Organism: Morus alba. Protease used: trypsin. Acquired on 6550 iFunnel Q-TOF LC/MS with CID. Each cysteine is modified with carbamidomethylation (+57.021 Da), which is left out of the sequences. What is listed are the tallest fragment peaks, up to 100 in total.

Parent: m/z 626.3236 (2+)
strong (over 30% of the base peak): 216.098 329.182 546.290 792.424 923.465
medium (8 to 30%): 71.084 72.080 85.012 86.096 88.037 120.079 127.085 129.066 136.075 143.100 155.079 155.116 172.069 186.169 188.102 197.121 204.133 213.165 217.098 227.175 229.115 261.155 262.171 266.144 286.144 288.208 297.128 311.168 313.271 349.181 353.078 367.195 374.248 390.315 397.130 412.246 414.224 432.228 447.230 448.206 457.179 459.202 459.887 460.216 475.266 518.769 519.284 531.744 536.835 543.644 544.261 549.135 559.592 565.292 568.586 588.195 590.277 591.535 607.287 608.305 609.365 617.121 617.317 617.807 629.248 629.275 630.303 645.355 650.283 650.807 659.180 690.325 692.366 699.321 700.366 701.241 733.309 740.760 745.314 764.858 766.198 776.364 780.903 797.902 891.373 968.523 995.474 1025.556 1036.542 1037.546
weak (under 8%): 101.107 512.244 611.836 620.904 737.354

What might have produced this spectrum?
  TNLMFVGDGIGK (99%)

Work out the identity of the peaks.
72.08 is Imm-V, 86.10 is Imm-L/I, 101.11 is Imm-K, 120.08 is Imm-F, 188.10 is a2, 204.13 is y2, 216.10 is b2, 311.17 is b3-H2O, 329.18 is b3, 432.23 is a4, 460.22 is b4, 518.77 is y10^2, 546.29 is y6, 607.29 is b5, 617.32 is precursor-H2O^2, 617.81 is precursor-NH3^2, 645.36 is y7, 792.42 is y8, 923.47 is y9, 1036.54 is y10

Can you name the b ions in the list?
b2, b3, b4 and b5.